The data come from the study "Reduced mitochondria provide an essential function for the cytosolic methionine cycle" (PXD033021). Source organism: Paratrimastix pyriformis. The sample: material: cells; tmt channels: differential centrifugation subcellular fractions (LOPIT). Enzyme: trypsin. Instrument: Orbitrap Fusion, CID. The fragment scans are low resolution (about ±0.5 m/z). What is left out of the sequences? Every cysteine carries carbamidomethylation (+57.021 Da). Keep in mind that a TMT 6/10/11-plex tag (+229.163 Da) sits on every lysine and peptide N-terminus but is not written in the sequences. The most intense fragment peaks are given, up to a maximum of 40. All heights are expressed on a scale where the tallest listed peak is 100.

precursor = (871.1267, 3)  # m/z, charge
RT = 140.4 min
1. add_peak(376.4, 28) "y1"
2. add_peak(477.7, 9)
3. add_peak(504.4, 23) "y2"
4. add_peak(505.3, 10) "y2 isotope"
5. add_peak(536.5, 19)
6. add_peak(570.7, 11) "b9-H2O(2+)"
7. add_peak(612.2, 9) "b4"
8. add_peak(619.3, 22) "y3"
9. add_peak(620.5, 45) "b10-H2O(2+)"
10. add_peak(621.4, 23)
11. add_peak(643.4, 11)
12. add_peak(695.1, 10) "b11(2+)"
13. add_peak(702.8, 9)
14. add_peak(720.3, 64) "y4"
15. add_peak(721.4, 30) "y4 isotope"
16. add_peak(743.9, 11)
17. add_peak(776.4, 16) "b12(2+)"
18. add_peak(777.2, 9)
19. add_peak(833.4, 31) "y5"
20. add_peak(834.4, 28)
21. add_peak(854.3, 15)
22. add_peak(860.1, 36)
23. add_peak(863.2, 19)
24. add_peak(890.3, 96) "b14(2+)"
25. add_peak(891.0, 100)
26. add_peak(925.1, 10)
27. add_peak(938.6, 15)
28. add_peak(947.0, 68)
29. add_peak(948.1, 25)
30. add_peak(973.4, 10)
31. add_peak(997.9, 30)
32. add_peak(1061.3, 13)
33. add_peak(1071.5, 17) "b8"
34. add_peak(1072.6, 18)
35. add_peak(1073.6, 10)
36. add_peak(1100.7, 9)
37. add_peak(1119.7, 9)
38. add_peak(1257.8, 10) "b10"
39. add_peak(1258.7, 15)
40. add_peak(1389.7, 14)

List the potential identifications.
{"GPNNMTQVSVMYNLITDQK": 0.99}

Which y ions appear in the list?
y1, y2, y3, y4 and y5.

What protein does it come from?
non-specific serine/threonine protein kinase (PAPYR_9406, A0ABQ8UE45), residues 353 to 371.

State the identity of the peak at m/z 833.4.
The peak at m/z 833.4 belongs to y5, i.e. the last 5 residues (ITDQK), charge 1+.

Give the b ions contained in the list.
b4, b8, b10, b11, b12 and b14.